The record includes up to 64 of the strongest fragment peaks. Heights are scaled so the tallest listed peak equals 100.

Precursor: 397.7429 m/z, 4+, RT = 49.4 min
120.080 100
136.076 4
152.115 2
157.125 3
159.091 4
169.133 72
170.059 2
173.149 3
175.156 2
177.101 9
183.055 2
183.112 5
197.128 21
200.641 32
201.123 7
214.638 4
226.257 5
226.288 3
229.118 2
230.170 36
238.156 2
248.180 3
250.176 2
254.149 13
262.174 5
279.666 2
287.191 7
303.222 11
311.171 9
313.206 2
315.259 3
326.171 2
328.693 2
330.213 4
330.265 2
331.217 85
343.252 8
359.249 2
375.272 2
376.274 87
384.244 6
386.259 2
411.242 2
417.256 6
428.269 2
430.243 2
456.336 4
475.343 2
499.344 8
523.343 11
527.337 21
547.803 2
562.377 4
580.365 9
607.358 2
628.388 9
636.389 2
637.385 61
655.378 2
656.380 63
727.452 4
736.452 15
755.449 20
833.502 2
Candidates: {"[+229.1629]-TPVEVPVGGFK[+229.1629]": 0.99}
PTMs: a TMT 6/10/11-plex tag on the N-terminus and a TMT 6/10/11-plex tag on K11; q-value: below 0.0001; From protein: Plectin (PLEC, Q15149)
Peak annotations:
120.080 100 immonium F
136.076 4 ?
152.115 2 ?
157.125 3 ?
159.091 4 ?
169.133 72 int. PV-CO
170.059 2 ?
173.149 3 ?
175.156 2 ?
177.101 9 ?
183.055 2 ?
183.112 5 ?
197.128 21 int. PV
200.641 32 ?
201.123 7 int. VE-CO
214.638 4 ?
226.257 5 ?
226.288 3 ?
229.118 2 int. VE
230.170 36 cleaved tag
238.156 2 ?
248.180 3 ?
250.176 2 ?
254.149 13 int. PVG
262.174 5 y2++
279.666 2 ?
287.191 7 ?
303.222 11 a1+
311.171 9 int. PVGG
313.206 2 ?
315.259 3 ?
326.171 2 int. PVE
328.693 2 ?
330.213 4 ?
330.265 2 ?
331.217 85 b1+
343.252 8 ?
359.249 2 y1-NH3+
375.272 2 ?
376.274 87 y1+
384.244 6 ?
386.259 2 ?
411.242 2 ?
417.256 6 y6++
428.269 2 b2+
430.243 2 ?
456.336 4 ?
475.343 2 ?
499.344 8 a3+
523.343 11 y2+
527.337 21 b3+
547.803 2 ?
562.377 4 ?
580.365 9 y3+
607.358 2 ?
628.388 9 a4+
636.389 2 ?
637.385 61 y4+
655.378 2 ?
656.380 63 b4+
727.452 4 a5+
736.452 15 y5+
755.449 20 b5+
833.502 2 y6+

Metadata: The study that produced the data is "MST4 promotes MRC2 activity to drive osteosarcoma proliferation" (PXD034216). The sample under study is from Homo sapiens. Sample details: strain: SaOS-2; material: osteosarcoma cells; tmt mix: MST4 overexpression and empty vector control, three replicates each. Digestion protease: trypsin. The instrument was Orbitrap Fusion, and the fragmentation method was HCD.